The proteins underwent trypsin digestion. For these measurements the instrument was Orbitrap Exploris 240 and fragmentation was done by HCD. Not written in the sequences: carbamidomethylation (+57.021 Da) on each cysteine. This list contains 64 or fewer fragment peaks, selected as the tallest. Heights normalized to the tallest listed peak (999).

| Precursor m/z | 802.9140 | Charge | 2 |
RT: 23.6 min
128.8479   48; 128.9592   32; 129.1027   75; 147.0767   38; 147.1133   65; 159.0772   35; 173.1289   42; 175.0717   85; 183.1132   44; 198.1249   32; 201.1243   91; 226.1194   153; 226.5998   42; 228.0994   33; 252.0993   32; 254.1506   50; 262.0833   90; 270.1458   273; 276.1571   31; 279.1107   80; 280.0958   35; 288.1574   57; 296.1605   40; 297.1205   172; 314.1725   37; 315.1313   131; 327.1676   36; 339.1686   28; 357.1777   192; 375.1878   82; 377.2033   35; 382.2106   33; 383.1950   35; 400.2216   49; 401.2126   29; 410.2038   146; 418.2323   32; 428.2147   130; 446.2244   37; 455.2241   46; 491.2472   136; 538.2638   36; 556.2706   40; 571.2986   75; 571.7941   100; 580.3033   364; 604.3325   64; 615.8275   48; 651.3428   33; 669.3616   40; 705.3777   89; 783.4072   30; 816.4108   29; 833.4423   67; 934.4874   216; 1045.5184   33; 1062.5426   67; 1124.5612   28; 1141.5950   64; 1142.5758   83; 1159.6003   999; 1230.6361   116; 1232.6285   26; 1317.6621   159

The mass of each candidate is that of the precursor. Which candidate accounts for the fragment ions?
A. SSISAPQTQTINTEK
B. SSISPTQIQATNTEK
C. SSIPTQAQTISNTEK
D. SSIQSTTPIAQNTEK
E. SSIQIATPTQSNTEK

SSISAPQTQTINTEK, labeled A. Matches (b and y ions) = 18 for A, 10 for B, 7 for C, 7 for D and 7 for E.

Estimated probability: 0.99
Peak annotations: y1 147.1133, y2 276.1571, y3 377.2033, y4 491.2472, y5 604.3325, y6 705.3777, y7 833.4423, y8 934.4874, y9 1062.5426, y10 1159.6003, y10^2 580.3033, y11 1230.6361, y11^2 615.8275, y12 1317.6621, b2 175.0717, b3 288.1574, b4 375.1878, b5 446.2244, y1-H2O 129.1027, y7-NH3 816.4108, y9-NH3 1045.5184, y10-H2O 1141.5950, y10-NH3 1142.5758, y10-H2O^2 571.2986, y10-NH3^2 571.7941, b3-H2O 270.1458, b4-H2O 357.1777, b5-H2O 428.2147, a2 147.0767, a5 418.2323, internal-SA 159.0772, internal-SI-CO 173.1289, internal-SI-H2O 183.1132, internal-PQ-CO 198.1249, internal-SI 201.1243, internal-PQ 226.1194, internal-PQT 327.1676, internal-PQTQ 455.2241, internal-PQTQT 556.2706, internal-PQTQTI 669.3616